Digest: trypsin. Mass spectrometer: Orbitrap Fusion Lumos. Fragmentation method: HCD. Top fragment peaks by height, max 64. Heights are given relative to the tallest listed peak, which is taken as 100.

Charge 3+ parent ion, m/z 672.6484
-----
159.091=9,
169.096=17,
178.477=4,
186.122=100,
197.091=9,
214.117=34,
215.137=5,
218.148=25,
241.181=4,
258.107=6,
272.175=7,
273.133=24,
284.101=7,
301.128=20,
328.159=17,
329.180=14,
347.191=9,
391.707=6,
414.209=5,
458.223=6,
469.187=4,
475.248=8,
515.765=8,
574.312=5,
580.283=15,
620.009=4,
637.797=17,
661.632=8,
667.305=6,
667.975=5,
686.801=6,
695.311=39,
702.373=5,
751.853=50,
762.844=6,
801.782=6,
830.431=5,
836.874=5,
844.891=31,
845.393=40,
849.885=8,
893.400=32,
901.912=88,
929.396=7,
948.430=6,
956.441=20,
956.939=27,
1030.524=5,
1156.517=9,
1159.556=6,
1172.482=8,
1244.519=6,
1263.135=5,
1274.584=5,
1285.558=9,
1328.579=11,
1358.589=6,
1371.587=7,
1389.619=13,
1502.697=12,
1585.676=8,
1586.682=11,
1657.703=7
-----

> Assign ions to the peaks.
218.148: y2 +AK; 347.191: y3 +E; 475.248: y4 +Q; 574.312: y5 +V; 702.373: y6 +Q; 1030.524: y9 +GRD; 515.765: y9++; 1159.556: y10 +E; 580.283: y10++; 1274.584: y11 +D; 637.797: y11++; 1389.619: y12 +D; 695.311: y12++; 1502.697: y13 +L; 751.853: y13++; 844.891: y14++ +W; 901.912: y15++ +N; 214.117: b2 +NV; 328.159: b3 +N; 329.180: y3-H2O; 458.223: y4-NH3; 686.801: y12-NH3++; 893.400: y15-NH3++; 197.091: b2-NH3; 186.122: a2; 258.107: int(QE); 273.133: int(NW-CO); 301.128: int(NW); 414.209: int(NWL); 159.091: imm(W); 845.393: y14++ M+1

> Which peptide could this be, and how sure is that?
NVNWLDDEGRDQVQEAK
Conf.: firm

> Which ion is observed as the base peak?
The peak at m/z 186.122 comes from a2, that is, the first 2 residues (NV), charge 1+, minus CO.

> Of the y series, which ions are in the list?
y2, y3, y4, y5, y6, y9, y10, y11, y12, y13, y14 and y15.

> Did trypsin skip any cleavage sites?
1, after R10.

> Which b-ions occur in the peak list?
b2 and b3.